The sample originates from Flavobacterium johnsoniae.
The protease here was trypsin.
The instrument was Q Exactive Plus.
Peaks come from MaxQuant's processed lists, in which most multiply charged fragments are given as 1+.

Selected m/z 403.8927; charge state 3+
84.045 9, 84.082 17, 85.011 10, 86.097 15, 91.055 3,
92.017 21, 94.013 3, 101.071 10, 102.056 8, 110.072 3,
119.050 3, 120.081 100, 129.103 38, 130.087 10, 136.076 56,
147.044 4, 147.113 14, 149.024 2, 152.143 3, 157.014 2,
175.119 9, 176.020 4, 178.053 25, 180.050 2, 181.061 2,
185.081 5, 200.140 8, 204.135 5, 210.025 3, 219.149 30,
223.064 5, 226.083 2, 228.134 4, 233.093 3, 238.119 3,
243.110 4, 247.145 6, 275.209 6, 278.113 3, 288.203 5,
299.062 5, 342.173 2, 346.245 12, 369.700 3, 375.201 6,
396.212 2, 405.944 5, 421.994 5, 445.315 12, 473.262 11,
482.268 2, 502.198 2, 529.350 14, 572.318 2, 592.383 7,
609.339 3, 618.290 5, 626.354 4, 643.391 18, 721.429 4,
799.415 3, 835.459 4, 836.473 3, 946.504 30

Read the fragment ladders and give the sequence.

With a charge of 3+, the precursor at m/z 403.8927 amounts to 1208.656 Da as a neutral molecule.

The y series is read from the C-terminus and starts from water plus a proton (19.018):
y1 147.113: +128.095 = K
y2 275.209: +128.096 = K
y3 346.245: +71.036 = A
y4 445.315: +99.070 = V
y5 592.383: +147.068 = F
y6 721.429: +129.046 = E
Delta (MH+ - last y): 488.23 = an unresolved gap

The b series goes from the N-terminus, and its starting value is a proton (1.007):
b2 247.145: +246.138 = a gap consistent with F + V
b3 375.201: +128.056 = Q
b5 618.290: +243.089 = a gap consistent with D + Q, or E + N, or G + W

Across the two ladders, b 375.201 to the complement of y 721.429: 114.04 = N

From these steps alone: [246.138]QNEFVAKK.

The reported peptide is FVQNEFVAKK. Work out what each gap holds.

- FV: calculated 246.137, observed 246.138
Whole peptide: calculated 1208.655 Da, measured 1208.656.

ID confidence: firm, 99%
Fragment matches:
E-H2O immonium: 84.045
K-NH3 immonium: 84.082
Q immonium: 101.071
E immonium: 102.056
F immonium: 120.081
y(1)-H2O: 129.103
y(1)-NH3: 130.087
y(1): 147.113
AK internal: 200.140
a(2): 219.149
VQ internal: 228.134
QN internal: 243.110
b(2): 247.145
y(2): 275.209
y(3): 346.245
b(3): 375.201
y(4): 445.315
y(8)-H2O^2: 473.262
y(8)^2: 482.268
y(5): 592.383
b(5): 618.290
y(6): 721.429
y(8)-NH3: 946.504